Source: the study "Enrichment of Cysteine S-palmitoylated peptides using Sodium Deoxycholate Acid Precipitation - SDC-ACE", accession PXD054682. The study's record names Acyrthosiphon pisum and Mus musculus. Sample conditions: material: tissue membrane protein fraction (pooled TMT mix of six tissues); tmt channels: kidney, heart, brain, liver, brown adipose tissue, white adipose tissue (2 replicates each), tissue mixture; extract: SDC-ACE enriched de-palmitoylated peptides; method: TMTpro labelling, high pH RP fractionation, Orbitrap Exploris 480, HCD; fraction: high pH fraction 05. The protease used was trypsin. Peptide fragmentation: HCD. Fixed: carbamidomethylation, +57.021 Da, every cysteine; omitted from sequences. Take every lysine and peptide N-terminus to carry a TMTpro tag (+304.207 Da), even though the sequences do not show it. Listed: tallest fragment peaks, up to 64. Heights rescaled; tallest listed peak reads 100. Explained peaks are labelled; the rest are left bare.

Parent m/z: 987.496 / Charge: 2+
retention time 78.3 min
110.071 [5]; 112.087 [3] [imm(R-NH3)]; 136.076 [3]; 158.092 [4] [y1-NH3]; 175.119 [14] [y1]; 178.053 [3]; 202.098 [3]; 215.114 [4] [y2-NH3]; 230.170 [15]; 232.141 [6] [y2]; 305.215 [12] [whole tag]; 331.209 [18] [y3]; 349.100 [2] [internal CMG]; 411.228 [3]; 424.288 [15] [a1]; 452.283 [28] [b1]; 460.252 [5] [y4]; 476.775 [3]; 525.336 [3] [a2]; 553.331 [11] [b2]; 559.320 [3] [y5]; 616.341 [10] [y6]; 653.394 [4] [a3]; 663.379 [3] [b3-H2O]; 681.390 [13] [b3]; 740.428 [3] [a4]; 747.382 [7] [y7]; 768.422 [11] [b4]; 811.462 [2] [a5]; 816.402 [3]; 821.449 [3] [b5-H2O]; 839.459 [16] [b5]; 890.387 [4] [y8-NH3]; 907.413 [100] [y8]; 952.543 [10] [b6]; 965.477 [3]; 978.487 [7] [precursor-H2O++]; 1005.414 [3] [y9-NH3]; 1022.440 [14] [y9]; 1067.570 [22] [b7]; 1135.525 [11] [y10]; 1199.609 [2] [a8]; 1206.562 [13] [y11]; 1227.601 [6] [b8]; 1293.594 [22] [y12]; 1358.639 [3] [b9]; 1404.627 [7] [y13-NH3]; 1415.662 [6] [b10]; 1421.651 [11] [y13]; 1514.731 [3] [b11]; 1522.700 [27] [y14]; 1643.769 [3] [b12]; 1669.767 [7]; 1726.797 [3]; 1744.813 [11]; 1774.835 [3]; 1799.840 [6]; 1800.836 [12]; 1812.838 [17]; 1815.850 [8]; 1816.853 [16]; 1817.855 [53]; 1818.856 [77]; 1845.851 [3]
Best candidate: FTQSALDCMGVEVGR
Assignment confidence: 99%
Alternative assignments: none in contention
Molecular formula: C77[13C]7H137N21[15N]2O27S2; Calculated monoisotopic mass: 1972.9671 Da; Intensity explained: 65%; Bonds covered: 14 of 14; From protein: Dynactin subunit 1 (Dctn1, O08788); Residues: 752-766; Organism: Mus musculus; Measured neutral mass: 1972.977 Da